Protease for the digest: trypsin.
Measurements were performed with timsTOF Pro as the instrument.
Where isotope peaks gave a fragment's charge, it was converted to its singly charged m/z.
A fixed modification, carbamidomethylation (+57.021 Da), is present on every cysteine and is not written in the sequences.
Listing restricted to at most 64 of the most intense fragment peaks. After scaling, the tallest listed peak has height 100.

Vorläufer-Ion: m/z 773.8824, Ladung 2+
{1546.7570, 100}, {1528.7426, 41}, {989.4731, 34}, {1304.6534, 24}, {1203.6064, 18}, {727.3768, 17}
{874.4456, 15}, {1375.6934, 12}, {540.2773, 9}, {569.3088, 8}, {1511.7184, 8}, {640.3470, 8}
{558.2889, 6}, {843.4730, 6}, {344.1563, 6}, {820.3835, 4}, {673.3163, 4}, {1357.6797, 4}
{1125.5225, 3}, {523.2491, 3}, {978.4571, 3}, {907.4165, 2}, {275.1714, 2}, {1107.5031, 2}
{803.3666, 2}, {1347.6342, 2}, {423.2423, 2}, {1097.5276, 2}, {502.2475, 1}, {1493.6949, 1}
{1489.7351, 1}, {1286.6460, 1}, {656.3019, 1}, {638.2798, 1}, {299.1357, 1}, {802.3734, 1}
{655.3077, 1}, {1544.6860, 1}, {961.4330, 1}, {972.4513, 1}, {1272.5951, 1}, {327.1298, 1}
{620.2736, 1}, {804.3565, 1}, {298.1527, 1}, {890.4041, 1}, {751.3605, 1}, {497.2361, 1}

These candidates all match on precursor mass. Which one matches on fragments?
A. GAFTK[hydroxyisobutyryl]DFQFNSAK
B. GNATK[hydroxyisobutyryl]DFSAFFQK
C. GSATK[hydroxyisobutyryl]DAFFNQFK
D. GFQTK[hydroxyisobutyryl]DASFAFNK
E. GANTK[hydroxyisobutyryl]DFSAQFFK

GNATK[hydroxyisobutyryl]DFSAFFQK (B).

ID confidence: 0.90
Peaks accounted for: 275.1714 [y2] | 327.1298 [b4-NH3] | 344.1563 [b4] | 502.2475 [internal ATK[hydroxyisobutyryl]D] | 540.2773 [b5-H2O] | 558.2889 [b5] | 569.3088 [y4] | 640.3470 [y5] | 655.3077 [b6-H2O] | 673.3163 [b6] | 727.3768 [y6] | 802.3734 [b7-H2O] | 820.3835 [b7] | 874.4456 [y7] | 907.4165 [b8] | 961.4330 [b9-NH3] | 972.4513 [y8-NH3] | 978.4571 [b9] | 989.4731 [y8] | 1097.5276 [a10] | 1107.5031 [b10-H2O] | 1125.5225 [b10] | 1203.6064 [y9] | 1272.5951 [b11] | 1286.6460 [y10-H2O] | 1304.6534 [y10] | 1357.6797 [y11-H2O] | 1375.6934 [y11] | 1489.7351 [y12] | 1546.7570 [parent]